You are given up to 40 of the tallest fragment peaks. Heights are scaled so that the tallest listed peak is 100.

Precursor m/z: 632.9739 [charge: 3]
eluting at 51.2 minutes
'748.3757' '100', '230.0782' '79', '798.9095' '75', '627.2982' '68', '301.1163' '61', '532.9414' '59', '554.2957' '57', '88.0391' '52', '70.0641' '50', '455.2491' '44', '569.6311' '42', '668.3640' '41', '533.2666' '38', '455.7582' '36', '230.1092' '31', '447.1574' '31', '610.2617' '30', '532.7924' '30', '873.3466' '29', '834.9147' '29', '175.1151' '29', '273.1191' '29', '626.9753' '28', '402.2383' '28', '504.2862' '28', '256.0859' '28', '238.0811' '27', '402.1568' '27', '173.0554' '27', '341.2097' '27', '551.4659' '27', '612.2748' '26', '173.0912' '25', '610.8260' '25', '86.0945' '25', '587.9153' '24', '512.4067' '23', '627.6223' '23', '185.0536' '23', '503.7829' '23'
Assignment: DGGATC(+57.02)EVTPHHLFLSR
Confidence: firm
Molecular formula: C81H125N25O26S | Calculated mass: 1895.8948 Da | Share of listed intensity explained: 58% | Source protein: Dihydroorotase (pyrC, I3R5S7) | Residues: 242-258 | Observed mass: 1895.900 Da
Fragment assignments: 70.0641 = P immonium | 86.0945 = L/I immonium | 88.0391 = a1 | 173.0554 = b2 | 173.0912 = int. AT | 230.0782 = b3 | 273.1191 = a4 | 301.1163 = b4 | 402.1568 = b5 | 455.2491 = y7²⁺ | 503.7829 = y8²⁺ | 504.2862 = y4-H2O | 554.2957 = y9²⁺ | 626.9753 = parent-H2O³⁺ | 627.2982 = parent-NH3³⁺ | 668.3640 = y11²⁺ | 748.3757 = y12²⁺ | 798.9095 = y13²⁺ | 873.3466 = b9-H2O

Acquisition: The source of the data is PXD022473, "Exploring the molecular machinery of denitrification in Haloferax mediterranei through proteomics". Source species: Haloferax mediterranei ATCC 33500. Proteins were proteolysed with trypsin. The data were collected using CID fragmentation.